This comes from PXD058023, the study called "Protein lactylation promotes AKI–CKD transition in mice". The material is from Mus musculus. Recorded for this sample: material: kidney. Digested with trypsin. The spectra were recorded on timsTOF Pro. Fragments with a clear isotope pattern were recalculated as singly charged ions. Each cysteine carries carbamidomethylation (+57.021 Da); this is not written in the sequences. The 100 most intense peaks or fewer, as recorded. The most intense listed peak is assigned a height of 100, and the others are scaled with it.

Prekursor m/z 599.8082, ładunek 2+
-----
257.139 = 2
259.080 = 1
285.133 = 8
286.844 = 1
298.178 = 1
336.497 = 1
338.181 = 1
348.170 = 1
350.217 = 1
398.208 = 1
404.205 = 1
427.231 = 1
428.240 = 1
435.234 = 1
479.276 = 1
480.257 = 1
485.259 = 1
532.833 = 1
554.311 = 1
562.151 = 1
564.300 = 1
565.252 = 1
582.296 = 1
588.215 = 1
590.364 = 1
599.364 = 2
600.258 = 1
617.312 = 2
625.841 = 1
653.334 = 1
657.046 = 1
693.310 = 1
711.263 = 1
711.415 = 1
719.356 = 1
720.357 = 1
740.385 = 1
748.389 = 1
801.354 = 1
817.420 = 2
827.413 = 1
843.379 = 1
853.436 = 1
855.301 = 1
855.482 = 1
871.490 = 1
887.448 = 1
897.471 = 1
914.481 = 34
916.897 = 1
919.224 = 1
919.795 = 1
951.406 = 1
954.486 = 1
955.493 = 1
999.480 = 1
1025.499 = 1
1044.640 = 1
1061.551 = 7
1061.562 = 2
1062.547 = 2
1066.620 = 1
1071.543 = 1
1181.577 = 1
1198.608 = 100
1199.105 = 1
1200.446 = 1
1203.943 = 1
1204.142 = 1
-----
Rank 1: HFPK[Lactyl]HAAYR
Confidence in the match: very likely
Molecular formula: C56H79N17O13; Calculated monoisotopic mass: 1197.6043 Da; Error: -2.1 ppm; Intensity explained: 90%; Backbone bonds with an ion: 6 of 8; Protein: NADH dehydrogenase [ubiquinone] 1 alpha subcomplex subunit 5 (Ndufa5, Q9CPP6); Protein positions: 37-45; Protein's organism: Mus musculus; Order taken from the database: Y8-R9
Explained peaks:
- p, 1198.608
- y7, 914.481
- b2, 285.133
- y8, 1061.551
- a2, 257.139
- y8+i, 1062.547
- y5, 617.312
- y6, 817.420
- b4, 582.296
- y4, 480.257
- b5, 719.356
- y2, 338.181
- int PK[Lactyl]H, 435.234